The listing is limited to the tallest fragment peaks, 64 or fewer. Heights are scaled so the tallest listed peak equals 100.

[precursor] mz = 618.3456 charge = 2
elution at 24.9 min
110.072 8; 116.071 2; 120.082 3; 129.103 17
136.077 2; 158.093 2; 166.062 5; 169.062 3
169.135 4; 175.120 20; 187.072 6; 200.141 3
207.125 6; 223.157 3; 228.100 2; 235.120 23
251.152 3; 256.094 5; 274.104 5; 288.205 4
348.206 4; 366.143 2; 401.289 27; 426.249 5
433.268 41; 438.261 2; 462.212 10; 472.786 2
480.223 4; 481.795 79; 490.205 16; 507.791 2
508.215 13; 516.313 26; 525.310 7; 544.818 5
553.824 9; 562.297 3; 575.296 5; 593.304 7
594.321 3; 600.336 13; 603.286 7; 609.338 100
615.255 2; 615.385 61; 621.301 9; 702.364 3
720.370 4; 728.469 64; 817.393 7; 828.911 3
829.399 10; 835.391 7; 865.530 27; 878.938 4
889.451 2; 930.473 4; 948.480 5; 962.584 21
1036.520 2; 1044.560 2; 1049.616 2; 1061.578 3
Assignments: 175.120: y1 +R; 288.205: y2 +I; 401.289: y3 +L; 516.313: y4 +D; 615.385: y5 +V; 728.469: y6 +I; 865.530: y7 +H; 433.268: y7^2; 962.584: y8 +P; 481.795: y8^2; 1049.616: y9 +S; 525.310: y9^2; 553.824: y10^2 +G; 187.072: b2 +EG; 274.104: b3 +S; 508.215: b5 +PH; 621.301: b6 +I; 720.370: b7 +V; 835.391: b8 +D; 948.480: b9 +L; 158.093: y1-NH3; 472.786: y8-H2O^2; 544.818: y10-H2O^2; 169.062: b2-H2O; 256.094: b3-H2O; 490.205: b5-H2O; 603.286: b6-H2O; 702.364: b7-H2O; 817.393: b8-H2O; 930.473: b9-H2O; 480.223: a5; 593.304: a6; 609.338: precursor-H2O^2; 207.125: int PH-CO; 223.157: int HI-CO; 235.120: int PH; 251.152: int HI; 348.206: int PHI; 562.297: int PHIVD; 110.072: immonium H
Best candidate: EGSPHIVDLIR - 99%
Modifications: none
Theoretical neutral mass: 1234.6670 Da
Error: +7.8 ppm
Backbone bonds with an ion: 10 of 10
Precursor neutral mass: 1234.677 Da

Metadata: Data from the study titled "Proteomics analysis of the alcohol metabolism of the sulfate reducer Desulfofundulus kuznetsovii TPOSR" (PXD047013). Sample source (organism): Desulfofundulus sp. TPOSR. Sample conditions: strain: TPOSR (DSM 110707); genome: GCF_011393055.1; material: cells; treatment: lactate (20 mM) as electron donor; time: mid-exponential phase. The peptides come from proteins digested with trypsin. Acquisition details: instrument Orbitrap Exploris 480, fragmentation HCD.